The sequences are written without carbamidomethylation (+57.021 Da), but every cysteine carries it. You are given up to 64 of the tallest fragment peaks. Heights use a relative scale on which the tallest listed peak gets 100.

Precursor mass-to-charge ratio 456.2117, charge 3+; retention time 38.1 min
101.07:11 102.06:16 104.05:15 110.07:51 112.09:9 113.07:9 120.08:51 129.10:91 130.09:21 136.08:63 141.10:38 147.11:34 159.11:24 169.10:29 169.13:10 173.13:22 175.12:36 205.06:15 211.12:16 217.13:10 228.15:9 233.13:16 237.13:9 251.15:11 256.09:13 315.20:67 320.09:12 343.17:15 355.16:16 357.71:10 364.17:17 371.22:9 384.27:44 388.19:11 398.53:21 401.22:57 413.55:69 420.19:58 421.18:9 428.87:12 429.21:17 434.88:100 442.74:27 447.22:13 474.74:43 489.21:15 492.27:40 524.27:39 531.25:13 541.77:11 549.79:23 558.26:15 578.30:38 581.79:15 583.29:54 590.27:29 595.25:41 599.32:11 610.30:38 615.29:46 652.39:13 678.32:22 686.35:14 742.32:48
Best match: M[+15.9949]GDVM[+15.9949]GDLQGRR - 99%
PTMs: oxidation on M1 and oxidation on M5 | Formula: C52H91N19O20S2 | Monoisotopic mass: 1365.6129 Da | Share of listed intensity explained: 35% | Residues whose order the peaks leave open: G6-D7, L8-R11
Assigned peaks:
101.07 11 Imm-Q
102.06 16 ?
104.05 15 Imm-M
110.07 51 ?
112.09 9 Imm-R-NH3
113.07 9 ?
120.08 51 ?
129.10 91 ?
130.09 21 ?
136.08 63 ?
141.10 38 ?
147.11 34 ?
159.11 24 ?
169.10 29 ?
169.13 10 ?
173.13 22 ?
175.12 36 y1
205.06 15 b2
211.12 16 ?
217.13 10 ?
228.15 9 ?
233.13 16 ?
237.13 9 ?
251.15 11 ?
256.09 13 b3-CH4SO
315.20 67 y5^2
320.09 12 b3
343.17 15 ?
355.16 16 b4-CH4SO
357.71 10 ?
364.17 17 ?
371.22 9 y3-NH3
384.27 44 ?
388.19 11 ?
398.53 21 ?
401.22 57 y7^2
413.55 69 ?
420.19 58 ?
421.18 9 ?
428.87 12 ?
429.21 17 ?
434.88 100 precursor-CH4SO^3
442.74 27 y8-CH4SO^2
447.22 13 ?
474.74 43 y8^2
489.21 15 ?
492.27 40 y9-CH4SO^2
524.27 39 y9^2
531.25 13 ?
541.77 11 ?
549.79 23 y10-CH4SO^2
558.26 15 ?
578.30 38 y11-CH4SO^2
581.79 15 y10^2
583.29 54 ?
590.27 29 ?
595.25 41 ?
599.32 11 ?
610.30 38 y11^2
615.29 46 ?
652.39 13 ?
678.32 22 ?
686.35 14 ?
742.32 48 ?

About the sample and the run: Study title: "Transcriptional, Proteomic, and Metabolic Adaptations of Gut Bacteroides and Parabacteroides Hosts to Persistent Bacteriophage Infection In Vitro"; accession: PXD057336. The sample was digested using trypsin. Mass spectrometer: Orbitrap Exploris 480. Fragmentation method: HCD.